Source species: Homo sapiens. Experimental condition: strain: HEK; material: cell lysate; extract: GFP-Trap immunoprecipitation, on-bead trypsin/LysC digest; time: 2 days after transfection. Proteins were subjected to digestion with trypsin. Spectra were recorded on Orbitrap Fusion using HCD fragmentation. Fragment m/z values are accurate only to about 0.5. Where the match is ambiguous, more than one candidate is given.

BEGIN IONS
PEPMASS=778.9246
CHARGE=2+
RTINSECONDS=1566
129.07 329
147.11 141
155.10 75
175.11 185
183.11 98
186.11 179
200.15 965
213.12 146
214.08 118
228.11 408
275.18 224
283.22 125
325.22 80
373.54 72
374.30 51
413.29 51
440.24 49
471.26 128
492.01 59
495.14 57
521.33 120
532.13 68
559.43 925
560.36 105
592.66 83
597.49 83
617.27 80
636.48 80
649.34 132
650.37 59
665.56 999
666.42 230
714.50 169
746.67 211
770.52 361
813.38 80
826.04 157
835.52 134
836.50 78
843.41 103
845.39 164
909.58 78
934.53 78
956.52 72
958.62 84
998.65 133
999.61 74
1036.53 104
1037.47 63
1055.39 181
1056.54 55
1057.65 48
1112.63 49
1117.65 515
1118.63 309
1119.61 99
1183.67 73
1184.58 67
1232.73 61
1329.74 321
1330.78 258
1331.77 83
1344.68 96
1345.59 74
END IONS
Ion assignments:
- 129.07: y1-H2O
- 147.11: y1
- 200.15: a2
- 228.11: b2
- 275.18: y2
- 325.22: b3
- 374.30: y3
- 440.24: b4
- 521.33: y4
- 559.43: y10^2
- 636.48: y5
- 665.56: y12^2
- 835.52: y7
- 836.50: y7 13C
- 1036.53: b10
- 1037.47: b10 13C
- 1117.65: y10
- 1118.63: y10 13C
- 1183.67: b11
- 1184.58: b11 13C
- 1232.73: y11
- 1329.74: y12
- 1330.78: y12 13C
Likeliest peptide: NLPDPGKAQDFVKK
Reliability: secure
PTMs: none
Molecular formula: C70H113N19O21
Theoretical neutral mass: 1555.8358 Da
Share of listed intensity explained: 58%
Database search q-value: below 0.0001
Species: Homo sapiens